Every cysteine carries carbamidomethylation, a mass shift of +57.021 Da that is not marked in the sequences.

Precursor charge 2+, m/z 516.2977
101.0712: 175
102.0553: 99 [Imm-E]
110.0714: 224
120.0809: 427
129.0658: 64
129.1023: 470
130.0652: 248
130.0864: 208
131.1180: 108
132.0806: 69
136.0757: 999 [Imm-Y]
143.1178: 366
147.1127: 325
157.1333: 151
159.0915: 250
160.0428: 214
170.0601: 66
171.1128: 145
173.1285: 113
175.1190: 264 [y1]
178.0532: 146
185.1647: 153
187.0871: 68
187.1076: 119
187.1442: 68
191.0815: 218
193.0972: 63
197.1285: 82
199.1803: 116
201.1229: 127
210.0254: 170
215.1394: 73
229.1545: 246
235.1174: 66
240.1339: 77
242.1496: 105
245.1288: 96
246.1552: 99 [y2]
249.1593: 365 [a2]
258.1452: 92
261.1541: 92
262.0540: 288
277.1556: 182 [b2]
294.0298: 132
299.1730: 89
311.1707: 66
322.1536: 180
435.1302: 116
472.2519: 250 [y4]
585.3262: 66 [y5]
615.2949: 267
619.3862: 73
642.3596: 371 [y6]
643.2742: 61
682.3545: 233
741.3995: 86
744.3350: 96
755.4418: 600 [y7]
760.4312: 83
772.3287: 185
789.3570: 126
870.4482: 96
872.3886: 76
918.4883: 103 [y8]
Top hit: LYLGLPEAR
Certainty: 99%
Modified residues: none
Formula: C48H78N12O13
Precursor error: -0.3 ppm
Backbone bonds with an ion: 7 of 8
Order not fixed by the main ion series: P6-E7

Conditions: The sample was digested using trypsin. The software merged each recognised isotope cluster into one peak at charge 1.